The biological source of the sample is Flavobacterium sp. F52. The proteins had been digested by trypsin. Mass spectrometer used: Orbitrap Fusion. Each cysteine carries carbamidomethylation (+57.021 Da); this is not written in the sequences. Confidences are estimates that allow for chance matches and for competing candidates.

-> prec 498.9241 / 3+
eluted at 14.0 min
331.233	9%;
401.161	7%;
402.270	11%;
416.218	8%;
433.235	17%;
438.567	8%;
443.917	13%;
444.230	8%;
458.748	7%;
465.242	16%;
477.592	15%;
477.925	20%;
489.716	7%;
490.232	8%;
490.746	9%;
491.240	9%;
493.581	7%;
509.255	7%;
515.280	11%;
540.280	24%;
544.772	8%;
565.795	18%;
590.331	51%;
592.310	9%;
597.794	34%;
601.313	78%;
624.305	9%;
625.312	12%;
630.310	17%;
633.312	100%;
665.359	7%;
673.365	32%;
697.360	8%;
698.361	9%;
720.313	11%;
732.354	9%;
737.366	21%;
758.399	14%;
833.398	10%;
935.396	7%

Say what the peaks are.
331.233: y(3) +LAK
402.270: y(4) +A
590.331: y(6) +GM
737.366: y(7) +M(+15.99)
433.235: y(8)^2+ +K
490.746: y(9)^2+ +D
540.280: y(10)^2+ +V
597.794: y(11)^2+ +D
633.312: y(12)^2+ +A
697.360: y(13)^2+ +K
465.242: y(13)^3+
515.280: b(5)
630.310: b(6) +D
758.399: b(7) +K
673.365: y(7)-CH4SO
458.748: y(9)-CH4SO^2+
565.795: y(11)-CH4SO^2+
601.313: y(12)-CH4SO^2+
624.305: y(12)-H2O^2+
665.359: y(13)-CH4SO^2+
477.592: p-CH4SO^3+
490.232: internal VDKM(+15.99)
477.925: p-CH4SO^3+ 13C

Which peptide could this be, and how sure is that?
1) TKADVDKM(+15.99)GMALAK (98%)